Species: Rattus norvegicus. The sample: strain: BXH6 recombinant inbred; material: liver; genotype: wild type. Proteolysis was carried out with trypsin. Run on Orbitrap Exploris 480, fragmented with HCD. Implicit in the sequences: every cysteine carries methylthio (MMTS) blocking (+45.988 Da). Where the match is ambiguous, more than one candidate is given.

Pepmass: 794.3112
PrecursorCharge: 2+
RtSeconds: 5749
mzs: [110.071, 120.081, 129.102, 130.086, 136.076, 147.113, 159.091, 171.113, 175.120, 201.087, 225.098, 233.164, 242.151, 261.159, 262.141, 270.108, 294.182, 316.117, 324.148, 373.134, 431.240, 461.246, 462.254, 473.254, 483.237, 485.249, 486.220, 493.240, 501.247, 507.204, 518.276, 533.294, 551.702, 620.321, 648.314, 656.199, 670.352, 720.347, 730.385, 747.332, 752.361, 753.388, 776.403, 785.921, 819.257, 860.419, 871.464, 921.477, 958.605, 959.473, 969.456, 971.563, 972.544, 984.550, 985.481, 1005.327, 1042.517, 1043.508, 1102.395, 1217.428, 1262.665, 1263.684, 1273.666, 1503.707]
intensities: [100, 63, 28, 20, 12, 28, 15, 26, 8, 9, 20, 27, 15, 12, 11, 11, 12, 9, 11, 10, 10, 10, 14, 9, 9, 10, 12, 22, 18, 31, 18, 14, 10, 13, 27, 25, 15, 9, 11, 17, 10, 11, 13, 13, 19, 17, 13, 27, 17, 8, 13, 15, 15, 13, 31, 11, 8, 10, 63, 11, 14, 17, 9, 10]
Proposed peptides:
  LGAEDPWYCPNCK (prob. 0.99)
Modifications: only the fixed ones; Formula: C68H98N16O20S4; Monoisotopic mass: 1586.6026 Da; Intensity explained: 30%; Bond coverage: 9 of 12; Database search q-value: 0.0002; Protein's organism: Rattus norvegicus; Neutral mass: 1586.608 Da
Identified fragments: 129.102: y1-H2O, 130.086: y1-NH3, 136.076: immonium Y, 147.113: y1, 159.091: immonium W, 171.113: b2, 242.151: b3, 373.134: int. GAED, 486.220: b5, 507.204: y4, 551.702: y8++, 656.199: y5, 819.257: y6, 1005.327: y7, 1102.395: y8, 1217.428: y9